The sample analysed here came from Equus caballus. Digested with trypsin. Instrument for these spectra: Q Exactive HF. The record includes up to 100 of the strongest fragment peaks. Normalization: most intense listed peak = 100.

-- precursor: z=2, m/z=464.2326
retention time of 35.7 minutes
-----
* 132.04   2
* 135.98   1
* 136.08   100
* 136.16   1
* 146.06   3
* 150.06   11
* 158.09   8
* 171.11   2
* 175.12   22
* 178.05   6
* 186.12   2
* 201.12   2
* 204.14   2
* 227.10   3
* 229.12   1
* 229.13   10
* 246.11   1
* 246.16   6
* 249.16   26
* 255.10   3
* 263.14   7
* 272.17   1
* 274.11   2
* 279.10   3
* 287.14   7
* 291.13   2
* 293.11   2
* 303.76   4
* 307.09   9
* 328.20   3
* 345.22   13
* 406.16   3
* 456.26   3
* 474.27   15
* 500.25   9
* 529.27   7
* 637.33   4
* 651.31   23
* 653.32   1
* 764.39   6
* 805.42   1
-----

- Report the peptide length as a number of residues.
  7 residues long.

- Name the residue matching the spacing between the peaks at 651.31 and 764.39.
  The distance between the peaks is 113.08, which fits the residue mass of leucine or isoleucine (L/I), 113.08.

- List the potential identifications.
  YLEFEAR (confidence 0.95)

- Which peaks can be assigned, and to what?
  imm(Y) (136.08), y1-NH3 (158.09), y1 (175.12), y2-NH3 (229.13), y2 (246.16), a2 (249.16), int EFE (406.16), y5 (651.31), y6 (764.39)

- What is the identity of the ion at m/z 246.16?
  The signal at m/z 246.16 is annotated y2: the last 2 residues (AR), charge 1+.